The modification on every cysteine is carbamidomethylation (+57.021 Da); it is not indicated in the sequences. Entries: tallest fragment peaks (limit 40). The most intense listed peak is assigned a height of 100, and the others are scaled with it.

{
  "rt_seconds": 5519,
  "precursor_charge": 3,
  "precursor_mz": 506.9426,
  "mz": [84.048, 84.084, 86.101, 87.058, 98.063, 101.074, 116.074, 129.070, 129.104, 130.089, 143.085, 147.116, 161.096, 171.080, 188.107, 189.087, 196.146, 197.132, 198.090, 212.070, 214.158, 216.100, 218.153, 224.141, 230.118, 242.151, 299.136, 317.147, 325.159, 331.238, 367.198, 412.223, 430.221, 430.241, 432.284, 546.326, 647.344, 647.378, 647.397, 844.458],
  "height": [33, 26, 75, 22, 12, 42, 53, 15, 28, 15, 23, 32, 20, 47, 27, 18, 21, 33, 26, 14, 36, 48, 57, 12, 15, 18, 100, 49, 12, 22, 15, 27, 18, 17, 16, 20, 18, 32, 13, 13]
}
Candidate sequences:
  STQLLNNTTNTLAK - confident, 99%
Modified residues: none | Calculated mass: 1517.8049 Da | Precursor error: +0.7 ppm | Explained intensity: 43% | Bond coverage: 9 of 13 | Neutral mass: 1517.806 Da
Peak assignments: 147.12 y1; 218.15 y2; 331.24 y3; 432.28 y4; 546.33 y5; 647.38 y6; 189.09 b2; 317.15 b3; 430.22 b4; 129.10 y1-H2O; 130.09 y1-NH3; 844.46 y8-H2O; 171.08 b2-H2O; 299.14 b3-H2O; 412.22 b4-H2O

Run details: Sample conditions: organism: Helicobacter pylori. The sample was digested using trypsin.